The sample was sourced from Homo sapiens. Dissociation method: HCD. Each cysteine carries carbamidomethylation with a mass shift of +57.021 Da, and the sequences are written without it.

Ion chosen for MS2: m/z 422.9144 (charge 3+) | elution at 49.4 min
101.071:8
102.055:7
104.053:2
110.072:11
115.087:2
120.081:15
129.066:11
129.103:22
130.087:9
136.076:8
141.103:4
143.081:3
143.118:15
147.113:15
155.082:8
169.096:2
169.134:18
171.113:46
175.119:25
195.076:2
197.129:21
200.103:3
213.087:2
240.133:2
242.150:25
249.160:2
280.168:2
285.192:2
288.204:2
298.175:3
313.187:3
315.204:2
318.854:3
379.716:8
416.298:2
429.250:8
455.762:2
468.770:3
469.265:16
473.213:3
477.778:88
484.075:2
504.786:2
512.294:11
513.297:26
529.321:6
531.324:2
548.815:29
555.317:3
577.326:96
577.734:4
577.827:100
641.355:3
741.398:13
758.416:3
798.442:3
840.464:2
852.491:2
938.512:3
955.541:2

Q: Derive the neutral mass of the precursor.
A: Computed: 1265.721 Da. Method: (m/z − 1.00728) × 3.

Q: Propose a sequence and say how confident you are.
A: LGAAPVTQPTRR
ID confidence: very high, 99%

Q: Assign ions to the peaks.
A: 175.119: y1, 529.321: y4, 379.716: y6^2, 429.250: y7^2, 477.778: y8^2, 513.297: y9^2, 548.815: y10^2, 577.326: y11^2, 171.113: b2, 242.150: b3, 313.187: b4, 512.294: y4-17, 741.398: y6-17, 840.464: y7-17, 468.770: y8-18^2, 469.265: y8-17^2, 504.786: y9-17^2, 143.118: a2, 285.192: a4, 115.087: internal-AA-28, 129.066: internal-GA, 141.103: internal-AP-28, 143.081: internal-AA, 169.096: internal-AP, 169.134: internal-PV-28, 197.129: internal-PV, 200.103: internal-GAA, 240.133: internal-AAP, 280.168: internal-PVT-18, 298.175: internal-PVT, 101.071: Imm-Q, 577.827: y11^2+i

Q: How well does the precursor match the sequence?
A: Expected m/z 422.9141; deviation +0.8 ppm.

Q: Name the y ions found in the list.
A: y1, y4, y6, y7, y8, y9, y10 and y11.

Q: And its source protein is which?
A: Collagen alpha-1(XVI) chain (COL16A1, Q07092), residues 79 to 90.